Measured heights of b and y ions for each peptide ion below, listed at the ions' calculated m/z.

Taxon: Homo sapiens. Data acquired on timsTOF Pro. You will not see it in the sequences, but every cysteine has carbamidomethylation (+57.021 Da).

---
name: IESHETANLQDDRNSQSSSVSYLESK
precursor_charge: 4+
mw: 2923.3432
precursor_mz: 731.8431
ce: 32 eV
masses: [363.69,441.70,498.24,726.37,825.44,882.40,901.41,912.47,963.43,1086.53]
heights: [58,61,100,6,43,29,64,23,52,38]
ion: ["y6++","b8++","b9++","y6","y7","b8","y16++","y8","b17++","y10"]

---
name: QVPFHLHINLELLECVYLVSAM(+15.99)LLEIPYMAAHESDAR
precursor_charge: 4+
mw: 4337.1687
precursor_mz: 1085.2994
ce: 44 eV
masses: [246.16,577.26,664.86,714.32,721.40,722.40,785.35,801.88,842.46,922.48,931.94,967.46,972.01,972.54,1010.98,1117.05,1159.62,1312.17,1449.20]
heights: [40,50,73,70,94,100,56,84,71,88,43,65,74,28,78,28,50,54,41]
ion: ["y2","y5","b11++","y6","b12++","b6","y7","y14++","b14++","b15++","y16++","y17++","b16++","b8","y18++","y20++","b19++","b22++","y25++"]

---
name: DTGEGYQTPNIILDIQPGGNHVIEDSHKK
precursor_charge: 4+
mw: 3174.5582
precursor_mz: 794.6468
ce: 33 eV
masses: [275.21,403.15,460.17,499.30,614.33,623.23,660.84,709.36,743.37,751.29,773.39,829.93,852.34,887.45,943.99,949.39,955.52,1000.53,1063.43,1162.62,1176.52,1263.64,1289.60,1517.71]
heights: [41,41,50,38,6,12,39,70,43,22,36,59,36,60,100,32,39,54,25,15,11,21,14,17]
ion: ["y2","b4","b5","y4","y5","b6","y12++","y13++","y6","b7","y14++","y15++","b8","y16++","y17++","b9","y8","y18++","b10","y21++","b11","y11","b12","b14"]

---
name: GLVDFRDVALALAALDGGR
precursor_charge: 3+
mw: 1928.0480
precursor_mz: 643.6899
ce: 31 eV
masses: [289.16,487.26,517.27,579.32,588.31,635.86,659.35,772.43,843.47,973.51,1086.59,1157.63]
heights: [98,93,63,96,64,94,53,7,37,41,100,62]
ion: ["y3","b9++","y5","b11++","y6","b12++","y7","y8","y9","b9","b10","b11"]

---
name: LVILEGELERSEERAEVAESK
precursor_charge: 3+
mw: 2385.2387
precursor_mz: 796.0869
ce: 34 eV
masses: [234.14,509.76,816.91,909.95,974.47,1031.01,1077.06,1087.55]
heights: [100,92,72,85,64,63,41,64]
ion: ["y2","y9++","y14++","y16++","y17++","y18++","b19++","y19++"]

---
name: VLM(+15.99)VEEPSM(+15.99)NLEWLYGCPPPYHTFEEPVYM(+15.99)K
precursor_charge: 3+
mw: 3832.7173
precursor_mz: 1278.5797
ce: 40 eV
masses: [459.26,588.31,717.35,814.40,984.44,1404.64,1590.72,1623.72]
heights: [48,62,100,52,71,23,68,63]
ion: ["b4","b5","b6","b7","y16++","b12","b13","y26++"]

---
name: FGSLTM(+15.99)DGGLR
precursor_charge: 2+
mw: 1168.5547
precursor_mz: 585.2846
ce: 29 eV
masses: [402.25,664.31,765.36,878.44,965.47,1022.49]
heights: [100,43,99,88,53,90]
ion: ["y4","y6","y7","y8","y9","y10"]

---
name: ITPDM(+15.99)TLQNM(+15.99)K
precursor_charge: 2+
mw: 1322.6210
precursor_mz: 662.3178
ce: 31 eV
masses: [408.19,427.22,649.33,675.30,1109.50]
heights: [56,100,42,46,36]
ion: ["y3","b4","y5","b6","y9"]

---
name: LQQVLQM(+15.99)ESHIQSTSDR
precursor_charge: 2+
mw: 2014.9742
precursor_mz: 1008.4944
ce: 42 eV
masses: [370.21,469.28,565.26,582.36,693.32,806.40,943.46,1030.49,1073.53,1306.57,1646.78]
heights: [100,39,27,49,75,14,53,29,39,27,6]
ion: ["b3","b4","y5","b5","y6","y7","y8","y9","b9","y11","y14"]

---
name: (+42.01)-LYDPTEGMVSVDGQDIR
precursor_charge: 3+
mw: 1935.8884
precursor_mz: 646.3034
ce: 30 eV
masses: [531.24,632.29,653.31,703.83,818.36,1135.50,1305.61]
heights: [75,55,100,41,54,72,43]
ion: ["b4","b5","y12++","y13++","b7","b10","y12"]

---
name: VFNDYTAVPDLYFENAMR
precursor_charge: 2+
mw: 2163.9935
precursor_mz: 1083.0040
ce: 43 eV
masses: [476.21,491.24,620.28,811.36,910.43,930.41,1255.58]
heights: [70,58,61,100,52,78,23]
ion: ["b4","y4","y5","b7","b8","y7","y10"]

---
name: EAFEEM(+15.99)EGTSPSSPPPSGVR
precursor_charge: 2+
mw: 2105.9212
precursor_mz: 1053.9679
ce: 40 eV
masses: [515.29,709.40,939.34,980.52,1127.42]
heights: [53,69,77,100,48]
ion: ["y5","y7","b8","y10","b10"]